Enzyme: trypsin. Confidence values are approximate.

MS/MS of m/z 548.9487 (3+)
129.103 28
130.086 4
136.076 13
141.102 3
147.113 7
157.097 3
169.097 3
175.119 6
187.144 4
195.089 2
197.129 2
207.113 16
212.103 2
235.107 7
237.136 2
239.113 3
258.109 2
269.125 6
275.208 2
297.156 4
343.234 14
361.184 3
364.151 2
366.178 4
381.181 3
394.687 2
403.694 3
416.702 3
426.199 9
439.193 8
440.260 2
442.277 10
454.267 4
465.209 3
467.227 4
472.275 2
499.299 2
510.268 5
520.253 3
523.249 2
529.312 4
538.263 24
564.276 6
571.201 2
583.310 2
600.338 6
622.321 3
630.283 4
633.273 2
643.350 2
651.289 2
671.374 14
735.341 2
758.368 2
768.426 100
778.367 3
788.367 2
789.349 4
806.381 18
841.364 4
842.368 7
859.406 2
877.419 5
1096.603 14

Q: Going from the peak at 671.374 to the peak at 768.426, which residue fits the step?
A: That is a gap of 97.052, so it matches proline (P) (residue mass 97.053).

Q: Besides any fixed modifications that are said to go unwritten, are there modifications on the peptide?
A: No modifications to list.

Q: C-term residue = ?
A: It is lysine (K).

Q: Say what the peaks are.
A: y1-H2O (129.103), y1-NH3 (130.086), int AP-CO (141.102), y1 (147.113), int AP (169.097), int VP (197.129), int PN (212.103), int HV (237.136), int QE (258.109), int PNG (269.125), int PAQ (297.156), y3 (343.234), b7-H2O++ (366.178), b8-H2O++ (394.687), b8++ (403.694), int PAQE (426.199), b4 (439.193), y4-H2O (454.267), int TEHV (467.227), y4 (472.275), a5 (510.268), b5-H2O (520.253), int PAQEP (523.249), b5 (538.263), y5-NH3 (583.310), y5 (600.338), int PAQEPV (622.321), y6 (671.374), y7 (768.426), b8-H2O (788.367), b8-NH3 (789.349), b8 (806.381), b9-H2O (859.406), b9 (877.419)

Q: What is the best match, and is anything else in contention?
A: ATEHVPNGAPAQEPVK
Conf.: near certain

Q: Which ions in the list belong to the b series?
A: b4, b5, b8 and b9.